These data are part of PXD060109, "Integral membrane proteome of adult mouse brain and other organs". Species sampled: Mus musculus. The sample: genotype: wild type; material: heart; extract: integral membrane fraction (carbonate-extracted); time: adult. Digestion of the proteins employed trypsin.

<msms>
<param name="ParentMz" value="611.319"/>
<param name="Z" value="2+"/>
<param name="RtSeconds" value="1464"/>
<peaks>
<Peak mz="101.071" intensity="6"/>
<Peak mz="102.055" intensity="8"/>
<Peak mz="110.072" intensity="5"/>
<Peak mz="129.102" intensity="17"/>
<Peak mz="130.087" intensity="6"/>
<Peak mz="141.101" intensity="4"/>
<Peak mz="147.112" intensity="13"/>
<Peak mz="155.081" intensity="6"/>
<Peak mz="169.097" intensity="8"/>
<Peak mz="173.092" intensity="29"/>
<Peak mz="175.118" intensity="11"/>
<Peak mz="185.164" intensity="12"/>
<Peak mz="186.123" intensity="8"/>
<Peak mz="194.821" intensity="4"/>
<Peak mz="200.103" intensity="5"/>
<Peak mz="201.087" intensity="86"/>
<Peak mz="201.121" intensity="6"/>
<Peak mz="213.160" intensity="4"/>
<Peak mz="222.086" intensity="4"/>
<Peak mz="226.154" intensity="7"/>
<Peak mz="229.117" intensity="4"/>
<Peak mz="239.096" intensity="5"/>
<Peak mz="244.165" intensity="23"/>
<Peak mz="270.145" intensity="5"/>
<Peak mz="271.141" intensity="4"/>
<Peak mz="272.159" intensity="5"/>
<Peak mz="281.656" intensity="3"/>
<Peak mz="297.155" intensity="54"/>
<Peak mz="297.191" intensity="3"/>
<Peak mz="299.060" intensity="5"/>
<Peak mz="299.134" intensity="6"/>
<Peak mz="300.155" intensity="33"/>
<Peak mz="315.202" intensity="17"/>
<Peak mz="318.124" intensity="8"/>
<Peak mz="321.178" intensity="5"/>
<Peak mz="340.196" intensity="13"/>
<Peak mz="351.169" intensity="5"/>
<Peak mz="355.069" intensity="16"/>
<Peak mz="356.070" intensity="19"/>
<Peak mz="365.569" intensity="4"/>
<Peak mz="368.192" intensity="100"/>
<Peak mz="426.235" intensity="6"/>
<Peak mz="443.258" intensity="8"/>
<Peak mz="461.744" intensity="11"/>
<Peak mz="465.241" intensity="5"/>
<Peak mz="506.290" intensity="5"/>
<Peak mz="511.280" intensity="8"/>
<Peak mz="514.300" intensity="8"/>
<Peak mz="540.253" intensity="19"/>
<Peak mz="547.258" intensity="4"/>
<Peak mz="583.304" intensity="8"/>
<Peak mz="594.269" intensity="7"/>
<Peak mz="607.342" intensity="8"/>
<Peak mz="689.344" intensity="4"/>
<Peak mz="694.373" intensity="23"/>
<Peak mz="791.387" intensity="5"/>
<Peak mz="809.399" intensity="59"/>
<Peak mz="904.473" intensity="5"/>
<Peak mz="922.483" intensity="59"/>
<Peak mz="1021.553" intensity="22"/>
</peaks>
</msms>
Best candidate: AEVLDSTK[+57.0215]SSK [90%]
Chemical formula: C50H88N14O21 | Explained intensity: 50% | Bonds covered: 8 of 10 | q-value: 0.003 | Protein: Cytochrome b-c1 complex subunit Rieske, mitochondrial (Uqcrfs1, Q9CR68) | Protein positions: 94-104 | Protein's organism: Mus musculus | Measured neutral mass: 1220.623 Da | Order not shown by the fragments: A1-E2
Ions assigned: y(1) (147.112) | y(3) (321.178) | y(4) (506.290) | y(5) (607.342) | y(6) (694.373) | y(7) (809.399) | y(8) (922.483) | y(8)(2+) (461.744) | y(9) (1021.553) | y(9)(2+) (511.280) | b(2) (201.087) | b(3) (300.155) | y(1)-18 (129.102) | y(1)-17 (130.087) | y(7)-18 (791.387) | y(8)-18 (904.473) | a(2) (173.092) | a(3) (272.159) | internal VL-28 (185.164) | internal VL (213.160) | internal EV (229.117) | Imm-E (102.055)